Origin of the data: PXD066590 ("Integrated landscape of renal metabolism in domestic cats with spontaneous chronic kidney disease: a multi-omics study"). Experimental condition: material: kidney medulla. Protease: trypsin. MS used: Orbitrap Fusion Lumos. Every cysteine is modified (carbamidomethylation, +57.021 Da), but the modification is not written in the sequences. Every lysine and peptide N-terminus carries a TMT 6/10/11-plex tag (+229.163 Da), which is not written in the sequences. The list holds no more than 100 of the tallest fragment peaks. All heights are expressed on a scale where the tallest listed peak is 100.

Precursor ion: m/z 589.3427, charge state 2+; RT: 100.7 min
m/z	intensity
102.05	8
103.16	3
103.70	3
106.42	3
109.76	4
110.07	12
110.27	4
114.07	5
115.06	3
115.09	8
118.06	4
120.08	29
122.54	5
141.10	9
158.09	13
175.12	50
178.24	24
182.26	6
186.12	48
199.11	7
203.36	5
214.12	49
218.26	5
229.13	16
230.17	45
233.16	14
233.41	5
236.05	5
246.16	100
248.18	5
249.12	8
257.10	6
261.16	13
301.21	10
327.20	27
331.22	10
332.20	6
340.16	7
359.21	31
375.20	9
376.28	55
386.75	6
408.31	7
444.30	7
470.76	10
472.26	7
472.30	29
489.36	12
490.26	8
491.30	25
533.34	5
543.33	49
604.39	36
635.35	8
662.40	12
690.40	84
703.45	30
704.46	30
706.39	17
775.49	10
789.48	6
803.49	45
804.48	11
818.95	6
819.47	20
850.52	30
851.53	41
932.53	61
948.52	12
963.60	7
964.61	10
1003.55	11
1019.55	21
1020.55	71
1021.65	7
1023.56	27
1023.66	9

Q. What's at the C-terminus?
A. The residue is arginine (R).

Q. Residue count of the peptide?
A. Number of residues: 8.

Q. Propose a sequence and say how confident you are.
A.
1. ELAFLEAR	99%

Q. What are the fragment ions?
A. 175.12 = y1 | 246.16 = y2 | 375.20 = y3 | 635.35 = y5 | 706.39 = y6 | 819.47 = y7 | 359.21 = b1 | 472.30 = b2 | 543.33 = b3 | 690.40 = b4 | 803.49 = b5 | 932.53 = b6 | 158.09 = y1-17 | 229.13 = y2-17 | 331.22 = a1 | 444.30 = a2 | 662.40 = a4 | 775.49 = a5 | 233.16 = internal FL-28 | 261.16 = internal FL | 332.20 = internal LAF | 102.05 = imm E | 120.08 = imm F | 230.17 = cleaved tag

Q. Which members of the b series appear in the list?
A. b1, b2, b3, b4, b5 and b6.

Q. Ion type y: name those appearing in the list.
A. y1, y2, y3, y5, y6 and y7.

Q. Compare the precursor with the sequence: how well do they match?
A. Compared with the calculated m/z (589.3426), the error amounts to +0.2 ppm.